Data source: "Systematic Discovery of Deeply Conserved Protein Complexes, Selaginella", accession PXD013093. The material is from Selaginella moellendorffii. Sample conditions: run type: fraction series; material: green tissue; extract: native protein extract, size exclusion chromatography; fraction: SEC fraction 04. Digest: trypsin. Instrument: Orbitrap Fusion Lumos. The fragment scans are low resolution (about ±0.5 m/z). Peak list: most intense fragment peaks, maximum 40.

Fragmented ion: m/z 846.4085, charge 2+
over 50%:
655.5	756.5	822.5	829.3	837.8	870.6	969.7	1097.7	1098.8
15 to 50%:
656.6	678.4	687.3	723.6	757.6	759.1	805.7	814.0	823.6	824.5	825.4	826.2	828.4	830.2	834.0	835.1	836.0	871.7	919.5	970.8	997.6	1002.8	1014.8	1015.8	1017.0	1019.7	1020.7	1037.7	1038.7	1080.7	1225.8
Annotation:
655.5: y5
756.5: y6
870.6: y7
969.7: y8
1097.7: y9
1225.8: y10
687.3: y11++
723.6: b6
822.5: b7
1037.7: b9
1080.7: y9-NH3
919.5: b8-NH3
1019.7: b9-H2O
837.8: p-H2O++
656.6: y5 isotope
757.6: y6 isotope
823.6: b7 isotope
871.7: y7 isotope
970.8: y8 isotope
1038.7: b9 isotope
Top candidate: GFDFQQVNTPYTFK
Confidence in the match: 99%
Modifications: none; Chemical formula: C80H110N18O23; Explained intensity: 57%; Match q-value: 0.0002; Order not fixed by the main ion series: G1-D3, P10-K14